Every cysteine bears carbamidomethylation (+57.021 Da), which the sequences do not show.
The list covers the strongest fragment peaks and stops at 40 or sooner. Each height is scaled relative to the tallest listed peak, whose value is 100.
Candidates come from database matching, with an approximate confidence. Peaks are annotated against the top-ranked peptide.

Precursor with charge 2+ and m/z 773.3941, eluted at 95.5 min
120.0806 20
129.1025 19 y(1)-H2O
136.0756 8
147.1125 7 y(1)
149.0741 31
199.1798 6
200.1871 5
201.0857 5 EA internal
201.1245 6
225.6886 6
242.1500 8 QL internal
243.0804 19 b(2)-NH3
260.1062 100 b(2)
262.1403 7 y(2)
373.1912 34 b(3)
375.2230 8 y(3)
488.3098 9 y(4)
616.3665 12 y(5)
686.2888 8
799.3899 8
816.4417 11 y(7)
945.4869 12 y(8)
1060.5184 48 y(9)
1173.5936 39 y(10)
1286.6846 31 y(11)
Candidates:
* MQLIDEAEQLLDK	near certain
Modified residues: none | Theoretical neutral mass: 1544.7756 Da | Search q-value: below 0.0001 | Observed mass: 1544.774 Da

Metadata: The analysed material came from Solanum lycopersicum. Sample conditions: strain: Micro-Tom; material: stamens from 10 mm floral buds. The digesting enzyme was trypsin. Recorded on Q Exactive.